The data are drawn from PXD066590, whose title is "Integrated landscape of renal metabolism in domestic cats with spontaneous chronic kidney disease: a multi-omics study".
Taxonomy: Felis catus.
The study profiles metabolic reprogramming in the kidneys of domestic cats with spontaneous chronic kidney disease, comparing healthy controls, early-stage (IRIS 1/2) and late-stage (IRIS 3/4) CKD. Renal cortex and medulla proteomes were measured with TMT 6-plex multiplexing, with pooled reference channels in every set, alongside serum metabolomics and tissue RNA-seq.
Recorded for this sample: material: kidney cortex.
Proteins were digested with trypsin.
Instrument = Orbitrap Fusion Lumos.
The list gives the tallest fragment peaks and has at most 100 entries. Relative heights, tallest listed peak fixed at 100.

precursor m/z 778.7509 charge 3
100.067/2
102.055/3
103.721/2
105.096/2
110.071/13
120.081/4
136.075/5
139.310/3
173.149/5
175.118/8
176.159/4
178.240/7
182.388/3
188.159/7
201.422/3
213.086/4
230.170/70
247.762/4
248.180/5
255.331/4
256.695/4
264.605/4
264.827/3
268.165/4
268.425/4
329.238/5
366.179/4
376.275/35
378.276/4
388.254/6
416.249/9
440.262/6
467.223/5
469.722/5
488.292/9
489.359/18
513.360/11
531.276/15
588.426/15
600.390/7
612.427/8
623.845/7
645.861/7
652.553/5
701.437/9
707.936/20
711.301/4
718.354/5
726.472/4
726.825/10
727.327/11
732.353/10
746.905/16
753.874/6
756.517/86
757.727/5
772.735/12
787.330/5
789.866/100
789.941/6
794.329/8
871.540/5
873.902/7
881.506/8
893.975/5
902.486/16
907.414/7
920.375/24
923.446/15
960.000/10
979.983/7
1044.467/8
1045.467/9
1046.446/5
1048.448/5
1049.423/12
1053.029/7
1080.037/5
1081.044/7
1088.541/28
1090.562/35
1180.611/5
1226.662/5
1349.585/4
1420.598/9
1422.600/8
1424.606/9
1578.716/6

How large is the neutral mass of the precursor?
The calculation (m/z − 1.00728) × 3 returns 2333.231 Da.

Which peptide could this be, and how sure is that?
(tmt)-WDNC(cam)DEGK(tmt)DPAVIK(tmt) (99%)

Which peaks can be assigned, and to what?
y1 (376.28); y2 (489.36); y3 (588.43); y5 (756.52); y6 (871.54); y9²⁺ (707.94); y12²⁺ (902.49); y13²⁺ (960.00); b1 (416.25); b2 (531.28); b5 (920.38); b6 (1049.42); b8²⁺ (732.35); b9 (1578.72); b9²⁺ (789.87); b11²⁺ (873.90); b12²⁺ (923.45); b13²⁺ (979.98); y12-NH3²⁺ (893.98); a1 (388.25); int. DP (213.09); int. PAV (268.17); immonium E (102.06); intact tag (230.17)

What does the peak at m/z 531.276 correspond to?
What appears at m/z 531.276 is b2, namely the first 2 residues (WD), charge 1+.